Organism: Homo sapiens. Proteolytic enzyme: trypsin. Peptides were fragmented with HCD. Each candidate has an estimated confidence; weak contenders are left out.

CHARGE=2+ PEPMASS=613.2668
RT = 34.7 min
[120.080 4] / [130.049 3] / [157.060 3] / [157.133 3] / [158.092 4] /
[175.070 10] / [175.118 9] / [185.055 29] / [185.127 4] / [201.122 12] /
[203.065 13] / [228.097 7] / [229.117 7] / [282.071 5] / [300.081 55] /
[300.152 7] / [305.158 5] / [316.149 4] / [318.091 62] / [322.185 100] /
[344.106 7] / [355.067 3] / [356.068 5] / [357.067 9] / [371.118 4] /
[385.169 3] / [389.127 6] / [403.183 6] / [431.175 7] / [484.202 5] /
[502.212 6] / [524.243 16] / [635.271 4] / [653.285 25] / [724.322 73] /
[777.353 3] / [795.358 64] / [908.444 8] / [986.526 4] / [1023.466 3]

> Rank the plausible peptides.
DSDLAAESN[+0.9840]FR, near certain, 99%

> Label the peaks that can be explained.
120.080  imm. F
157.133  int. LA-CO
158.092  y1-NH3
175.070  a2
175.118  y1
185.055  b2-H2O
185.127  int. LA
201.122  int. DL-CO
203.065  b2
229.117  int. DL
300.081  b3-H2O
300.152  int. DLA
305.158  y2-NH3
316.149  int. SDL
318.091  b3
322.185  y2
403.183  a4
431.175  b4
484.202  b5-H2O
502.212  b5
524.243  y4
635.271  y5-H2O
653.285  y5
724.322  y6
777.353  y7-H2O
795.358  y7
908.444  y8
1023.466  y9

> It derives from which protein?
Homeobox protein Hox-B7 (HOXB7, P09629), residues 115 to 125.

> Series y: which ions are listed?
y1, y2, y4, y5, y6, y7, y8 and y9.

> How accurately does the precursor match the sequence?
The m/z should be 613.2702 in theory, so the error is -5.6 ppm.

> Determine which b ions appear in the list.
b2, b3, b4 and b5.